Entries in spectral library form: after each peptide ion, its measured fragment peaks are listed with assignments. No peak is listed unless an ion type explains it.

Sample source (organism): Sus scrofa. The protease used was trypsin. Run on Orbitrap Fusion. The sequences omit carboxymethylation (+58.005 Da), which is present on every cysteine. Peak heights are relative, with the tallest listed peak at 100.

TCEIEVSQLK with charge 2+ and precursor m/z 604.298
129.102;56%(y1-H2O)  147.113;13%(y1)  235.075;94%(a2)  260.197;9%(y2)  263.070;61%(b2)  291.065;13%(int(CE))  371.230;8%(y3-NH3)  374.103;7%(b3-H2O)  388.257;8%(y3)  392.113;51%(b3)
475.289;46%(y4)  505.197;7%(b4)  574.358;48%(y5)  595.290;7%(precursor-H2O++)  685.392;12%(y6-H2O)  703.400;100%(y6)  816.483;71%(y7)  927.515;14%(y8-H2O)  945.524;81%(y8)  1106.535;13%(y9)
Estimated confidence: near certain

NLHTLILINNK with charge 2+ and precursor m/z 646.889
129.102;27%(y1-H2O)  147.112;11%(y1)  200.139;37%(a2)  228.134;9%(b2)  239.114;18%(int(HT))  244.129;10%(y2-NH3)  261.156;24%(y2)  347.183;30%(b3-H2O)  358.172;15%(y3-NH3)  365.193;45%(b3)
375.199;41%(y3)  448.231;9%(b4-H2O)  466.241;24%(b4)  488.284;25%(y4)  524.320;77%(y9-H2O++)  533.326;100%(y9++)  561.316;19%(b5-H2O)  579.328;20%(b5)  580.862;9%(y10-H2O++)  601.367;37%(y5)
637.884;46%(precursor-H2O++)  638.381;55%(precursor-NH3++)  674.403;9%(b6-H2O)  692.411;35%(b6)  714.452;32%(y6)  787.484;9%(b7-H2O)  805.494;40%(b7)  827.536;49%(y7)  918.581;14%(b8)  928.584;84%(y8)
1065.642;31%(y9)
Estimated confidence: near certain